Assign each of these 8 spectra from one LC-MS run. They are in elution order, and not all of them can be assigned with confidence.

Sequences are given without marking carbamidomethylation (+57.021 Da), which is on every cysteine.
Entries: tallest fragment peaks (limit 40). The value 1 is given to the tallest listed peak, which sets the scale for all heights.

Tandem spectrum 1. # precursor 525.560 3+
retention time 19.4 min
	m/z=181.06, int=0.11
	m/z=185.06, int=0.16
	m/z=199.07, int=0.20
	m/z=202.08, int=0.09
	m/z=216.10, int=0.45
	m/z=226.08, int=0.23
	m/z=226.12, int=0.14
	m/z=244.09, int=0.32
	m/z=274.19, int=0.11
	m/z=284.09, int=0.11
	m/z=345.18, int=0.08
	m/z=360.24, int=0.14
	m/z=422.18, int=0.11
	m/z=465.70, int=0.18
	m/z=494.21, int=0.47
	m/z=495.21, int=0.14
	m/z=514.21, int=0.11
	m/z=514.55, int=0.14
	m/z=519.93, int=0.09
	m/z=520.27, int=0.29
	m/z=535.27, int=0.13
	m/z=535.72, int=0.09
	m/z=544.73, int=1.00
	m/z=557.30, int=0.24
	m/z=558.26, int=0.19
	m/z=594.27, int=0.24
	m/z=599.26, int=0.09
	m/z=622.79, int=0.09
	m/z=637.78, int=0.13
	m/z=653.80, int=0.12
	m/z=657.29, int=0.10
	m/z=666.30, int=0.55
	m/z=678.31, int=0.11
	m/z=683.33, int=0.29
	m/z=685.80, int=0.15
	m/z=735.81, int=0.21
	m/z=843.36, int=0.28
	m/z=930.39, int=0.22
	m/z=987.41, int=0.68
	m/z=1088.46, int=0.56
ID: NEGSVTGSCYCGKR (99%)
Peak labels:
* 360.24 = y3
* 520.27 = y4
* 683.33 = y5
* 843.36 = y6
* 422.18 = y6++
* 930.39 = y7
* 465.70 = y7++
* 987.41 = y8
* 494.21 = y8++
* 1088.46 = y9
* 544.73 = y9++
* 594.27 = y10++
* 637.78 = y11++
* 666.30 = y12++
* 244.09 = b2
* 657.29 = y12-H2O++
* 226.08 = b2-H2O
* 284.09 = b3-NH3
* 216.10 = a2
* 345.18 = internal-GSVT

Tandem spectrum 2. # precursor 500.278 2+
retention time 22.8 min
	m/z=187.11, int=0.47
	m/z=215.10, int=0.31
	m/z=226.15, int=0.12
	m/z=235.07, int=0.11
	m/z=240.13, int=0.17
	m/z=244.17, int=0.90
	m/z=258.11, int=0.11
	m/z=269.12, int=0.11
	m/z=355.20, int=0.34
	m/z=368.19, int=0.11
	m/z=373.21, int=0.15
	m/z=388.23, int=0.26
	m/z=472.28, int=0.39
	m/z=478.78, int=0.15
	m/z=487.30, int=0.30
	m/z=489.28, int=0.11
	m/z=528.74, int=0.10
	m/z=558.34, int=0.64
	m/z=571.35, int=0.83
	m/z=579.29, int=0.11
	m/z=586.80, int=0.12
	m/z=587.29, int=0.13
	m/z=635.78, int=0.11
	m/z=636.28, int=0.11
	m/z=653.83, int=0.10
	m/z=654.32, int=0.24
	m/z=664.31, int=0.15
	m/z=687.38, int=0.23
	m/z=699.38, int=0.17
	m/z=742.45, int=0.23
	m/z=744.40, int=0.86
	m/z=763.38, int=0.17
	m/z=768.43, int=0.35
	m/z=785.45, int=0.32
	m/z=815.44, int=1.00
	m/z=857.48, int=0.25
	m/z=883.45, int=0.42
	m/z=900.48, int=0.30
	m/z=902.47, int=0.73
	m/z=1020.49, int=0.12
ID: VDGR[Deamidated]VVEPK (90%)
Peak labels:
* 244.17 = y2
* 373.21 = y3
* 472.28 = y4
* 571.35 = y5
* 785.45 = y7
* 900.48 = y8
* 215.10 = b2
* 226.15 = y2-H2O
* 355.20 = y3-H2O
* 768.43 = y7-NH3
* 883.45 = y8-NH3
* 187.11 = a2

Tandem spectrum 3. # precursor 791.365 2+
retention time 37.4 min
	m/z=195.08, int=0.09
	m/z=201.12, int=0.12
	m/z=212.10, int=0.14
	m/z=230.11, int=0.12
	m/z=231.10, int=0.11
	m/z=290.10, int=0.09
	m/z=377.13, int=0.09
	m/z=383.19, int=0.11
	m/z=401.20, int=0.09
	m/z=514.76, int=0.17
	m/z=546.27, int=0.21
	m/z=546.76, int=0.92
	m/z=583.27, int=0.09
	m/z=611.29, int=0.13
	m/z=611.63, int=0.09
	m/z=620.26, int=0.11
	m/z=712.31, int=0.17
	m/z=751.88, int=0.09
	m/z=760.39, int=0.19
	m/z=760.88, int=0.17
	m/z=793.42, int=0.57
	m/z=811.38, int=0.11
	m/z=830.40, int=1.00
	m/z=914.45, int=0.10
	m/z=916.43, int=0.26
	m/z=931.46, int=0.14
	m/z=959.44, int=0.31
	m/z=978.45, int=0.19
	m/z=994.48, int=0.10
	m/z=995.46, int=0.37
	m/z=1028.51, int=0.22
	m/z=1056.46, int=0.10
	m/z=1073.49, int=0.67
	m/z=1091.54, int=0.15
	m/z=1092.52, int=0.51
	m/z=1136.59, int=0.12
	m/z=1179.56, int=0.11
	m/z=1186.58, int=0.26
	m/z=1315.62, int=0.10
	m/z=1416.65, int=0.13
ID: ISSDSPPSVQ[Deamidated]FM[Oxidation]NR (98%)
Peak labels:
* 583.27 = y4
* 712.31 = y5
* 811.38 = y6
* 995.46 = y8
* 1092.52 = y9
* 546.76 = y9++
* 1179.56 = y10
* 201.12 = b2
* 931.46 = y8-CH4SO
* 978.45 = y8-NH3
* 1028.51 = y9-CH4SO
* 514.76 = y9-CH4SO++
* 290.10 = internal-SSD
* 377.13 = internal-SSDS

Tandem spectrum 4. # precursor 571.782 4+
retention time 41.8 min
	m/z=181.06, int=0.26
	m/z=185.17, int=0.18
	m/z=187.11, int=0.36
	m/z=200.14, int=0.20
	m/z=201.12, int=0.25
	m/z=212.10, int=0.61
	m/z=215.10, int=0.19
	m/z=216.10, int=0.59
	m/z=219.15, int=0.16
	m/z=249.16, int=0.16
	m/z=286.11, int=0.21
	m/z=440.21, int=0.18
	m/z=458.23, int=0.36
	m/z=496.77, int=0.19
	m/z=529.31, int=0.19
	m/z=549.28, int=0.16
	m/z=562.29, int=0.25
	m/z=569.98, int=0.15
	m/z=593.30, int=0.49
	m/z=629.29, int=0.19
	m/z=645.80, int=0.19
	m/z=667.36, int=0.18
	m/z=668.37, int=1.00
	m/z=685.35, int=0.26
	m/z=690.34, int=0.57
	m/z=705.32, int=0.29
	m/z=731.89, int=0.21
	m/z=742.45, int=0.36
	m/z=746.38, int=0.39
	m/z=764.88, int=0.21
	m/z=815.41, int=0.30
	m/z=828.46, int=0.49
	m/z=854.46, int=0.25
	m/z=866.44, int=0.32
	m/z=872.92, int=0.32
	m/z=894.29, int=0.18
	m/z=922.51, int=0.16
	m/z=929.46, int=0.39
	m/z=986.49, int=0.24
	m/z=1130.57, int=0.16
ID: SQPNLDTCAFHE[Methyl]QPELQKK (35%)
Peak labels:
* 742.45 = y6
* 764.88 = y12++
* 815.41 = y13++
* 872.92 = y14++
* 929.46 = y15++
* 986.49 = y16++
* 690.34 = y17+++
* 216.10 = b2
* 440.21 = internal-PNLD

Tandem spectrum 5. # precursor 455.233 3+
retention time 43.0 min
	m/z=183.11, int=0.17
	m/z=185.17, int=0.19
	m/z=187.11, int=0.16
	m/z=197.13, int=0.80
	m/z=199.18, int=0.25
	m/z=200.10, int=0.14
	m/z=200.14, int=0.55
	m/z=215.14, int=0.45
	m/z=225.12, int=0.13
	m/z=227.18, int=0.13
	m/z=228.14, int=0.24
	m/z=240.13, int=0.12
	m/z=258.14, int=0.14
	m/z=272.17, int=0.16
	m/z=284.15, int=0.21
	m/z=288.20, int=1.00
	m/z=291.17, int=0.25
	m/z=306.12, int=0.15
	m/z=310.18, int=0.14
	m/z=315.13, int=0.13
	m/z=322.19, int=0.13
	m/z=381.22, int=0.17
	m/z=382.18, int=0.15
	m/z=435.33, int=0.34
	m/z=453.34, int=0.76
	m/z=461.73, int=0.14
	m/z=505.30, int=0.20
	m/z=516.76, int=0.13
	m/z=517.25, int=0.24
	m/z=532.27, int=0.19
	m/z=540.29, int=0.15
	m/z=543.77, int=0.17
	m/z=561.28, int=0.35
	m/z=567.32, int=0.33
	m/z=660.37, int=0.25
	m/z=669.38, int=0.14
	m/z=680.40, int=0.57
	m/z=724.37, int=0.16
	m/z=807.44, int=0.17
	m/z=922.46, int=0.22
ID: EIAQDFKT[Formyl]DLR (90%)
Peak labels:
* 288.20 = y2
* 532.27 = y4
* 660.37 = y5
* 807.44 = y6
* 922.46 = y7
* 461.73 = y7++
* 561.28 = y9++
* 516.76 = y8-H2O++
* 517.25 = y8-NH3++
* 225.12 = b2-H2O
* 215.14 = a2
* 315.13 = internal-AQD

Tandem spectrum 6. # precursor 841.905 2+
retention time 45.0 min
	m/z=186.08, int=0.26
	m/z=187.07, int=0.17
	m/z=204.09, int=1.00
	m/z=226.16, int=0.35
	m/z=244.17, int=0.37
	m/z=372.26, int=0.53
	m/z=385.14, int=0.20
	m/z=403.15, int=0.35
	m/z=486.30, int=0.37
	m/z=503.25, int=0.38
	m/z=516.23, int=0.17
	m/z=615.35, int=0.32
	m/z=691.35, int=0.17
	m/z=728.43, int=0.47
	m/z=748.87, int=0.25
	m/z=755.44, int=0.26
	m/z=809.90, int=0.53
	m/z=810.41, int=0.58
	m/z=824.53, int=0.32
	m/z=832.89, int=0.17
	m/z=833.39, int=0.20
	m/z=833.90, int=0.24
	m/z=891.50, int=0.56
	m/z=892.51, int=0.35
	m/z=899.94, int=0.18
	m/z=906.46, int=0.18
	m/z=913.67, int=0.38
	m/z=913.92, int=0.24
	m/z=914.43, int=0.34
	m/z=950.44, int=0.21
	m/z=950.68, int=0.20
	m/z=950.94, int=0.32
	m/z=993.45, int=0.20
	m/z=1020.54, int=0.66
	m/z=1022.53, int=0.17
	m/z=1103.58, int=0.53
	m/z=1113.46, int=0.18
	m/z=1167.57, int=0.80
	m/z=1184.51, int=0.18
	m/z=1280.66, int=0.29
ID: GEDTLM[Oxidation]EYLENPKK (98%)
Peak labels:
* 372.26 = y3
* 486.30 = y4
* 615.35 = y5
* 728.43 = y6
* 891.50 = y7
* 1020.54 = y8
* 1167.57 = y9
* 1280.66 = y10
* 691.35 = y11++
* 748.87 = y12++
* 187.07 = b2
* 403.15 = b4
* 516.23 = b5
* 1103.58 = y9-CH4SO
* 385.14 = b4-H2O
* 809.90 = prec-CH4SO++
* 832.89 = prec-H2O++
* 833.39 = prec-NH3++
* 226.16 = internal-PK
* 810.41 = prec-CH4SO++ isotope
* 833.90 = prec-NH3++ isotope

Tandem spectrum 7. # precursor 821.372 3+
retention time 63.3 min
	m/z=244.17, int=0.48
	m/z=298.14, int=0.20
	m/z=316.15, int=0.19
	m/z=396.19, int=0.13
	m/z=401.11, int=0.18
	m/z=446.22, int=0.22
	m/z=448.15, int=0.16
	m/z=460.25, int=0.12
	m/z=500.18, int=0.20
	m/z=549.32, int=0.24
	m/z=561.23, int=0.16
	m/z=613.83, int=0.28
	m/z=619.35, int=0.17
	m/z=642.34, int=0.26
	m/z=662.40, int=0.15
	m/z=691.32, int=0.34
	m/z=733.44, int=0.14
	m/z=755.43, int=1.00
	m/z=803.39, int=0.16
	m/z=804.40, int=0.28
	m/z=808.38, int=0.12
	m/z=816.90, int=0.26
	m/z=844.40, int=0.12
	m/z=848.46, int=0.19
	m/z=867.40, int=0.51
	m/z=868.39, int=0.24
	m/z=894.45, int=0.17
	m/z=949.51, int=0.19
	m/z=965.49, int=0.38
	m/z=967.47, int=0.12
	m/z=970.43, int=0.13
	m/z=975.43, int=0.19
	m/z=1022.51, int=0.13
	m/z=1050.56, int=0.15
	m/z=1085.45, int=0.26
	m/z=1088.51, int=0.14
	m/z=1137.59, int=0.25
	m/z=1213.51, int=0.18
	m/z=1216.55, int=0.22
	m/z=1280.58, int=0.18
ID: ECEVFYPGVVTNNM[Oxidation]ICAGLDR picked at isotope +2 (90%)
Peak labels:
* 460.25 = y4
* 691.32 = y6
* 804.40 = y7
* 1280.58 = y11
* 816.90 = y15++
* 808.38 = y15-NH3++
* 401.11 = b3-H2O
* 500.18 = b4-H2O

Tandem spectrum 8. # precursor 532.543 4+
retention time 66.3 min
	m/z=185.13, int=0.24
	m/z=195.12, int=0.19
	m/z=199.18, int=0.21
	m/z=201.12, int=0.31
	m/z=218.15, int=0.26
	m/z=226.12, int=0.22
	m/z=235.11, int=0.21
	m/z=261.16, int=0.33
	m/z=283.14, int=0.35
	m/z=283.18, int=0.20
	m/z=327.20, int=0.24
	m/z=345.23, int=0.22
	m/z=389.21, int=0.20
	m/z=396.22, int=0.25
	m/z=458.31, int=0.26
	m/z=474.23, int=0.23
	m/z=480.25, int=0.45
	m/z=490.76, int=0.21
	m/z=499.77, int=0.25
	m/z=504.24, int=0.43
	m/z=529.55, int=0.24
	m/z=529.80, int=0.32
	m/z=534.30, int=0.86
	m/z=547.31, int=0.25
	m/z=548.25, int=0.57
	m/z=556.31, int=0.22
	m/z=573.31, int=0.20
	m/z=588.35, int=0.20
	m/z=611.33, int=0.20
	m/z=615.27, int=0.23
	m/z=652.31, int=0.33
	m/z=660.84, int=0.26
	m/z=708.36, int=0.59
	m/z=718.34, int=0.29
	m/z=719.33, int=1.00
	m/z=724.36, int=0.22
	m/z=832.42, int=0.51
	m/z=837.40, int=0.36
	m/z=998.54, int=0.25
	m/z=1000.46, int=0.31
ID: ALPGQLKPFETLLSQN[Deamidated]QGGK (80%); alternatively ALPGQLKPFETLLSQNQ[Deamidated]GGK (5%)
Peak labels, assuming the first:
* 261.16 = y3
* 389.21 = y4
* 504.24 = y5
* 719.33 = y7
* 832.42 = y8
* 185.13 = b2
* 615.27 = y6-NH3
* 283.14 = internal-PGQ
* 396.22 = internal-LPGQ

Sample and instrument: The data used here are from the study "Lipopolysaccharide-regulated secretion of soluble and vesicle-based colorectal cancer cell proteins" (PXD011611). The sample derives from Homo sapiens. Conditions of this sample: health: colorectal cancer. Cleaved with trypsin. Mass spectrometer: Q Exactive. Fragmentation method: HCD.